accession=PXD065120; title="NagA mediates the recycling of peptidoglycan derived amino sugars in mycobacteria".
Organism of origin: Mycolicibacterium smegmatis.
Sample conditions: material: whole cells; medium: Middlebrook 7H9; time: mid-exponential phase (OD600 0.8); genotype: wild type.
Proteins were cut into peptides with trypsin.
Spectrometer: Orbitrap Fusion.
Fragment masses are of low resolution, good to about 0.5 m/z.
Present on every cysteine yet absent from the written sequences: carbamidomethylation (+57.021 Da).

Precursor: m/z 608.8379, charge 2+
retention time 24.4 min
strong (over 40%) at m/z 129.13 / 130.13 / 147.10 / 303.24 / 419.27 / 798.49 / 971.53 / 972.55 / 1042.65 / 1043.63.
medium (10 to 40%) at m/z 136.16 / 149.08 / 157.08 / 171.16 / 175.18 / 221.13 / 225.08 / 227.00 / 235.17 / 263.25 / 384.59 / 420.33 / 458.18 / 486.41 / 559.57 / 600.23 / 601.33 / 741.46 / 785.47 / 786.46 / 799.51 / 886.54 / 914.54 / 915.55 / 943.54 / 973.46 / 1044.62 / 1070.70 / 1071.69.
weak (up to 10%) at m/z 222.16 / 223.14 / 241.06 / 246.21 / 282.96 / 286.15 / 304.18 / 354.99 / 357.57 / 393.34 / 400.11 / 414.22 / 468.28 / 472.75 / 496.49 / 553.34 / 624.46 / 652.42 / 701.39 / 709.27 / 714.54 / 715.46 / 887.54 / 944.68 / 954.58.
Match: VYRPPTAEGVK
Chance of being right: 99%
Also possible: n/a
Modified residues: none
Matched intensity: 61%
Cleavages seen: 9 of 10
Observed mass: 1215.661 Da
Order not fixed by the main ion series: P5-T6
Peak annotations:
y1-H2O	129.13
y1-NH3	130.13
immonium Y	136.16
y1	147.10
a2	235.17
y2	246.21
b2	263.25
y3-NH3	286.15
y3	303.24
b7++	393.34
y4-H2O	414.22
b3	419.27
b3 M+1	420.33
y10++	559.57
y7	701.39
b6	714.54
b7	785.47
y8	798.49
y8 M+1	799.51
a8	886.54
b8	914.54
b8 M+1	915.55
a9	943.54
b9	971.53
b9 M+1	972.55
b10	1070.70
b10 M+1	1071.69